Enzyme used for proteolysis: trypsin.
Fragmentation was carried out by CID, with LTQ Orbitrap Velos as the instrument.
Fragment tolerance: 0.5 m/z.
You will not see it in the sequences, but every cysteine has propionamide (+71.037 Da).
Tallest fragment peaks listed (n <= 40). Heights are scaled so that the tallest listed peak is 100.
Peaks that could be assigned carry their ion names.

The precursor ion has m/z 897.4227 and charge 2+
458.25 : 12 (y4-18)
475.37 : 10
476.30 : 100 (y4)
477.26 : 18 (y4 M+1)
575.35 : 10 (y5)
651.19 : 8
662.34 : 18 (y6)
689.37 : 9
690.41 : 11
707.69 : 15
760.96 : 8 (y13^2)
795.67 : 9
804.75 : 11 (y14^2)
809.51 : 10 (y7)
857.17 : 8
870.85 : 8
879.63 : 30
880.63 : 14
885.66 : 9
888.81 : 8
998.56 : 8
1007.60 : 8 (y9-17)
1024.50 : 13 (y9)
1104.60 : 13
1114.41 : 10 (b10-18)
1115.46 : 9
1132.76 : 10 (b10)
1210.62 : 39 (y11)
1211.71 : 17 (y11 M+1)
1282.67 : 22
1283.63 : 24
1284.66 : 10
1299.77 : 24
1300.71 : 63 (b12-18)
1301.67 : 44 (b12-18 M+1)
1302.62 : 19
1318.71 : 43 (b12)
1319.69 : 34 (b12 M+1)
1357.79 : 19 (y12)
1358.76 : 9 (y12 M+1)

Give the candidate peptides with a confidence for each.
* VSSYFGENTFSVPTMK (confident)

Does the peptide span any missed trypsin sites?
It has none.

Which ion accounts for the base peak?
m/z 476.30 corresponds to y4, i.e. the last 4 residues (PTMK), charge 1+.

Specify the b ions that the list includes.
b10 and b12.